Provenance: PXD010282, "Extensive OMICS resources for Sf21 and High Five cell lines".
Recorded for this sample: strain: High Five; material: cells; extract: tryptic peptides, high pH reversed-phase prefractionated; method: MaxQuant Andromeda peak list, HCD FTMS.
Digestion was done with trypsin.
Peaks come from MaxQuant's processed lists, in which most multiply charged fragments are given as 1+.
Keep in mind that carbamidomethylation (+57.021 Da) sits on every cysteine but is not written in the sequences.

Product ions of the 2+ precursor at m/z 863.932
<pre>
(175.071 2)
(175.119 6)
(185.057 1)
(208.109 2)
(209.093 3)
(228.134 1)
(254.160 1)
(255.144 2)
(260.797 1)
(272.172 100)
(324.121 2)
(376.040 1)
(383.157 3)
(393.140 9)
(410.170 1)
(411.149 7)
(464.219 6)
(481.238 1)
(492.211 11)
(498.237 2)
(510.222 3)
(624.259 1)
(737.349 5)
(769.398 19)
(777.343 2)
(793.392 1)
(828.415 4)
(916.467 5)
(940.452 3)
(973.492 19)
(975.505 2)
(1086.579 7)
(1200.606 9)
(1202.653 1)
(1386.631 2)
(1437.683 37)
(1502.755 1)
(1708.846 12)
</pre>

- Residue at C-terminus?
  R, that is, arginine.

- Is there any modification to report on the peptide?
  No reportable modification.

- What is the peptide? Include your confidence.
  #1 QPDSVNLGFPVWDPR: near certain

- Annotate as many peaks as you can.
  272.172 y2, 1437.683 b13-18, 769.398 y6, 973.492 y8, 1200.606 y10, 411.149 b4-17, 1086.579 y9, 175.119 y1, 737.349 b7-17, 916.467 y7, 510.222 b5-17, 940.452 b9-18, 209.093 b2-17, 498.237 int(PVWD), 324.121 b3-17, 255.144 y2-17, 208.109 b2-18, 410.170 b4-18, 254.160 y2-18, 228.134 int(NL), 793.392 b8-18, 624.259 b6-17

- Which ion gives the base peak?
  The annotation at m/z 272.172 is y2, which stands for the last 2 residues (PR), charge 1+.